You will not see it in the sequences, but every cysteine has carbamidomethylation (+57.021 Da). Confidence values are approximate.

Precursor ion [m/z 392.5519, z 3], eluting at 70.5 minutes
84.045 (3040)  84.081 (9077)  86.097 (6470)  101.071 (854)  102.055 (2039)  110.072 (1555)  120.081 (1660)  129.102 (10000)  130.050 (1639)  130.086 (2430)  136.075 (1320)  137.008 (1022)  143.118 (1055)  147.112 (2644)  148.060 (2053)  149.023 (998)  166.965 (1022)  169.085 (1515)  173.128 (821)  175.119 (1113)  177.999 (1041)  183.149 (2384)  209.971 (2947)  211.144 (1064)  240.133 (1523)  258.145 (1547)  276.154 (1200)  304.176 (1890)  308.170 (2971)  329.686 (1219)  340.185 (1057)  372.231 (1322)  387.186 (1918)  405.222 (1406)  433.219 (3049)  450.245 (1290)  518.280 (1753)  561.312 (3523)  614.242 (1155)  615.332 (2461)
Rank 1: RFEKPLEEK - 50% / RFEKPIEEK - 50%
Neutral mass: 1174.634 Da
Fragment annotation (best match): y1-H2O (129.102), imm K-NH3 (84.081), imm L/I (86.097), b4 (561.312), b3 (433.219), imm E-H2O (84.045), y5(2+) (308.170), y1 (147.112), y5 (615.332), y1-NH3 (130.086), int PL-CO (183.149), imm E (102.055), y3-H2O (387.186), b2 (304.176), y4 (518.280), imm F (120.081), y2-H2O (258.145), a3 (405.222), b5(2+) (329.686), y2 (276.154), int PL (211.144), int PLE (340.185)

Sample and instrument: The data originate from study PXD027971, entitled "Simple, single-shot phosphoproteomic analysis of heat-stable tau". The study's record names Macaca mulatta and Rattus norvegicus. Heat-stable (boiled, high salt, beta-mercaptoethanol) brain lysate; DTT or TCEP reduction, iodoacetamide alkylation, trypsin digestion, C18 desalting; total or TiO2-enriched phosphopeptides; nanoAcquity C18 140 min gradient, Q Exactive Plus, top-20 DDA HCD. Sample details: material: dorsolateral prefrontal cortex; time: 19.5 years of age; age group: aged, low tau phosphorylation; extract: heat-stable fraction, total lysate (unenriched). Protease for the digest: trypsin.